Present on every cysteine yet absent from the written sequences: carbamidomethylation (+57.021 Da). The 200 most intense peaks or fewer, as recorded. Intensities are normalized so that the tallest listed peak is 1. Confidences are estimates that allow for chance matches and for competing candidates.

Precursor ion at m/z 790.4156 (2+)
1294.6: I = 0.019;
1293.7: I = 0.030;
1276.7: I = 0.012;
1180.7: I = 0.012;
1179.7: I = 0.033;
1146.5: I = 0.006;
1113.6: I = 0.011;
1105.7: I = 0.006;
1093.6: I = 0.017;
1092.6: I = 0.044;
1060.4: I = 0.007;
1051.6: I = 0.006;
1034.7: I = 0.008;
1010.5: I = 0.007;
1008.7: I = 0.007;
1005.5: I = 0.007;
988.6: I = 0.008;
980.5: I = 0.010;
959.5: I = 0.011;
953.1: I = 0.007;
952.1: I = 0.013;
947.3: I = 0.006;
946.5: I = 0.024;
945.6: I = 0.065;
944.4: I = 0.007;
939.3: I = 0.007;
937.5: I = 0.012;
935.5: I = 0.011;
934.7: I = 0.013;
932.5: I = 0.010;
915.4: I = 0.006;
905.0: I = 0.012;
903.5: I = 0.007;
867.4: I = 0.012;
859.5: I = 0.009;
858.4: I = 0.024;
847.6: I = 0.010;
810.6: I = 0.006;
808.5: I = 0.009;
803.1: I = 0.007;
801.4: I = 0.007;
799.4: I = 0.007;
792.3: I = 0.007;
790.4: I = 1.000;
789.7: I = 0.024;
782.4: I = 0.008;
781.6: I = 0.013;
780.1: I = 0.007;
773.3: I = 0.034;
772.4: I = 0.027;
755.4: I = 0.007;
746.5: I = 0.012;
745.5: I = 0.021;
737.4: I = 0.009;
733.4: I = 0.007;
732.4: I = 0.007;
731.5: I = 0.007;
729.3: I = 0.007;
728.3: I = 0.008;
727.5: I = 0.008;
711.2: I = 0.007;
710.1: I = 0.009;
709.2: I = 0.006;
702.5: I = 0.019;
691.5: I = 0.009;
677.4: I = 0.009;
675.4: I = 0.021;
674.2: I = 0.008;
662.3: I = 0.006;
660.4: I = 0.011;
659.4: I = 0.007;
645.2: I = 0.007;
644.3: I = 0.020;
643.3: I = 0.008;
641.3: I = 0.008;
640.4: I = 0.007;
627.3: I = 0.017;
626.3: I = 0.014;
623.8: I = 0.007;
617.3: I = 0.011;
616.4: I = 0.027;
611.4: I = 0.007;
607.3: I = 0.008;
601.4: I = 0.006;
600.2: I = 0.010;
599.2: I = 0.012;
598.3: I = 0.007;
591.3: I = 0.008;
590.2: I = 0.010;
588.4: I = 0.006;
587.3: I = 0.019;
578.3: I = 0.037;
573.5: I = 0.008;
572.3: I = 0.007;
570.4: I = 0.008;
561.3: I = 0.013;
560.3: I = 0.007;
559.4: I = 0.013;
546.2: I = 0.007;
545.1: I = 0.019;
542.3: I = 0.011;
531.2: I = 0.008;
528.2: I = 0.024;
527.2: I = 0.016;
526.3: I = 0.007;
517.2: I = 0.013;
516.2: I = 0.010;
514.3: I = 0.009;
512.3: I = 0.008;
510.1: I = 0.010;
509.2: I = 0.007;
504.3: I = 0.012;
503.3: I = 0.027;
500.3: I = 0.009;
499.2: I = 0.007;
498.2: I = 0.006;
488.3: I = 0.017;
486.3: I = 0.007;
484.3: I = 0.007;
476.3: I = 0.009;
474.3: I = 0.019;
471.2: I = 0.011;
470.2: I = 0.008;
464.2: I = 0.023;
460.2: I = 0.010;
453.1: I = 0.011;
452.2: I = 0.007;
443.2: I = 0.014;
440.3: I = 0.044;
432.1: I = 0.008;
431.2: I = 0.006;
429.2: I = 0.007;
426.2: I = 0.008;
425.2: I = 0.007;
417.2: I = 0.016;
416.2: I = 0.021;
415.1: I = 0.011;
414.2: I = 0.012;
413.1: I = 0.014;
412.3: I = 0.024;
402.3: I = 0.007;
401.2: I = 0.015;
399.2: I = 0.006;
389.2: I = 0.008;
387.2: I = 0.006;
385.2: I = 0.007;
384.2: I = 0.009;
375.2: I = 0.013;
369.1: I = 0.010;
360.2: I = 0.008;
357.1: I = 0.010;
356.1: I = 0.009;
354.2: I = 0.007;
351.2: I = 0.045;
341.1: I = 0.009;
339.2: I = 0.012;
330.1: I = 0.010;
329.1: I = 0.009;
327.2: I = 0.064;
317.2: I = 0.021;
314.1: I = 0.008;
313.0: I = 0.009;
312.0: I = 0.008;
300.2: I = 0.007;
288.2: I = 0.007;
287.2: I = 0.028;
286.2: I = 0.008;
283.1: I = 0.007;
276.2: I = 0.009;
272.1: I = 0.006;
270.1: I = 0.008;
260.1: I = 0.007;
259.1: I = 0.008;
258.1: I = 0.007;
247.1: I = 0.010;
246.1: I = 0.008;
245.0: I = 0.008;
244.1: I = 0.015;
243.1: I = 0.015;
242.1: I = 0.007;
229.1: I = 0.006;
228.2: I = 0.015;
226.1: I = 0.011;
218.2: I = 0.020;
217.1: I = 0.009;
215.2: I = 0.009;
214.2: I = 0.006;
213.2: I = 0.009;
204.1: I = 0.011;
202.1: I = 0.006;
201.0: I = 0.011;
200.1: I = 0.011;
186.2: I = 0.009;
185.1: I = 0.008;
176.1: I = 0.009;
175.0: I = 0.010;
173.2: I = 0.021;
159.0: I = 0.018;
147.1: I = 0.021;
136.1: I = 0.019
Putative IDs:
#1 TGQNSFSLELSVVAK (highly likely, 90%)
Modifications: none; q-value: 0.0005; Source protein: Myopalladin (MYPN, Q86TC9); Stretches of unproven order: T1-G2
Peak assignments: y9 945.6, y10 1092.6, y11 1179.7, y12 1293.7, b3 287.2, y6 616.4, y5 503.3, y8 858.4, y4 416.2, y1 147.1, y3 317.2, y7 745.5, y2 218.2, y12 13C 1294.6, b2 159.0, b5 488.3, y10 13C 1093.6, b4 401.2, precursor-H2O 2+ 781.6, y7 13C 746.5, y11 13C 1180.7, y5 13C 504.3, b5-NH3 471.2, y2-H2O 200.1, y6 13C 617.3, a5 460.2, y8 13C 859.5, a6 607.3, b3-NH3 270.1, b5-H2O 470.2, a3 259.1, y5-NH3 486.3, b10-NH3 1060.4, b11-H2O 1146.5

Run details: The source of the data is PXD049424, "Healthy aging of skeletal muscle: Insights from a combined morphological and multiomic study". Source organism: Homo sapiens. Recorded for this sample: material: skeletal muscle biopsy; clinical group: healthy (no neuromuscular disorder); extract: whole tissue protein lysate, tryptic digest. Digestion protease: trypsin. Instrument: Orbitrap Fusion Lumos; fragmentation: HCD. Low-resolution MS/MS; allow 0.5 m/z on fragment masses.